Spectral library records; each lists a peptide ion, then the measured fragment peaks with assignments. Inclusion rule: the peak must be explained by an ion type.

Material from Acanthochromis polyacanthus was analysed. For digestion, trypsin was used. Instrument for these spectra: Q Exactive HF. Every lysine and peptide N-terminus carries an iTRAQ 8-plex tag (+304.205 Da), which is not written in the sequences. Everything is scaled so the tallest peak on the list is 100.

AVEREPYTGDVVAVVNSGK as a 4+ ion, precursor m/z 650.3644
136.076   89 [immonium Y]
143.118   17 [int. VA-CO]
171.113   29 [int. VA]
171.149   24 [int. VV-CO]
174.087   15 [int. NS-CO]
199.144   13 [int. VV]
202.083   27 [int. NS]
214.118   23 [int. VN]
270.181   7 [int. VVA]
274.102   7 [int. TGD]
301.151   6 [int. VNS]
305.210   46 [tag ion]
376.249   26 [b1]
451.316   87 [y1]
475.316   8 [b2]
508.339   86 [y2]
534.218   6 [int. PYTGD]
595.369   72 [y3]
691.396   6 [y4-H2O]
692.385   40 [y4-NH3]
709.413   100 [y4]
711.859   59 [b10 2+]
761.397   47 [b11 2+]
791.455   26 [y5-NH3]
808.481   26 [y5]
810.927   31 [b12 2+]
846.448   34 [b13 2+]
889.513   5 [b5]
890.518   6 [y6-NH3]
1422.713   6 [b10]
Confidence: 99%

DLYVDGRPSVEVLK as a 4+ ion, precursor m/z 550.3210
102.055   9 [immonium E]
136.076   82 [immonium Y]
305.210   11 [tag ion]
388.248   4 [y4-NH3 2+]
420.238   62 [b1]
451.316   100 [y1]
505.322   4 [a2]
533.321   36 [b2]
564.401   26 [y2]
668.389   5 [a3]
696.387   20 [b3]
768.399   9 [b11 2+]
795.454   3 [b4]
910.481   9 [b5]
Confidence: 99%

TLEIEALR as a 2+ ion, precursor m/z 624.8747
102.055   5 [immonium E]
158.092   20 [y1-NH3]
175.119   100 [y1]
215.139   5 [int. LE-CO]
243.132   5 [int. LE]
271.175   6 [y2-NH3]
305.211   5 [tag ion]
359.240   44 [y3]
406.257   18 [b1]
601.366   31 [y5]
648.378   26 [b3]
730.408   9 [y6]
761.463   6 [b4]
843.489   23 [y7]
890.510   20 [b5]
961.544   8 [b6]
Confidence: 99%

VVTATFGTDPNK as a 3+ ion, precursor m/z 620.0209
305.211   70 [tag ion]
331.709   9 [y3 2+]
404.279   90 [b1]
451.316   78 [y1]
503.347   57 [b2]
565.358   35 [y2]
586.386   12 [b3-H2O]
604.393   11 [b3]
662.411   100 [y3]
675.433   24 [b4]
758.468   45 [b5-H2O]
776.483   33 [b5]
Confidence: 99%